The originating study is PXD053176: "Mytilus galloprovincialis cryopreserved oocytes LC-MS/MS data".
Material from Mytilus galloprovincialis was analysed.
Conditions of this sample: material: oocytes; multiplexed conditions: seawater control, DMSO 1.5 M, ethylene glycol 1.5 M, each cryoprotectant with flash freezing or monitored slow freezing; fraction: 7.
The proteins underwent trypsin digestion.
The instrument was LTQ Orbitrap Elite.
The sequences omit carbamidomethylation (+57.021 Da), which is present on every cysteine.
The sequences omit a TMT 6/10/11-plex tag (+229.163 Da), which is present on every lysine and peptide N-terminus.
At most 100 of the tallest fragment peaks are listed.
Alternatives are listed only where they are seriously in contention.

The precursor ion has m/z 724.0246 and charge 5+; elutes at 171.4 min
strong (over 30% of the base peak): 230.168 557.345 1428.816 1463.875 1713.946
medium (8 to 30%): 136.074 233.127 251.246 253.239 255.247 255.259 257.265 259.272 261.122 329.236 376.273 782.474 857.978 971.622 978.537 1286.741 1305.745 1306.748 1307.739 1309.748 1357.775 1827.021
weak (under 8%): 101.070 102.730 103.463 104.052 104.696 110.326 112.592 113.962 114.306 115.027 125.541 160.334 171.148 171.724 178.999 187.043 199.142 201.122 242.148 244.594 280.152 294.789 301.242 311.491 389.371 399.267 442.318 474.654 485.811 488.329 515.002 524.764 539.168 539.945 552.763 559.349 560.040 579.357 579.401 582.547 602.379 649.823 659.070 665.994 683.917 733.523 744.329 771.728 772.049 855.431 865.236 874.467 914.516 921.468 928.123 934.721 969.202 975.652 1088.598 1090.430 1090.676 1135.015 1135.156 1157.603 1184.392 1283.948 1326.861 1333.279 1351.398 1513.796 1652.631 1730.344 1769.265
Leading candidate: VIN[+0.9840]GKPSMAAIGDLQVVPYLDELKK (high)
Modified residues: deamidation on N3
Bond coverage: 16 of 24
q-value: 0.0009
Measured neutral mass: 3615.087 Da
Order not shown by the fragments: G4-K5, P6-M8, I11-D13, Q15-V17, E22-L23
Assigned peaks:
immonium Q	101.070
immonium M	104.052
immonium Y	136.074
int VV-CO	171.148
int VV	199.142
tag ion	230.168
int PY-CO	233.127
int LQ	242.148
int PY	261.122
a1	301.242
b1	329.236
y1	376.273
b2	442.318
y4++	488.329
b3	557.345
y6++	602.379
y7++	683.917
y2	733.523
b5	971.622
y4	975.652
y5	1090.676
b8	1286.741
b9	1357.775
b10	1428.816
y8	1463.875
b13	1713.946
b14	1827.021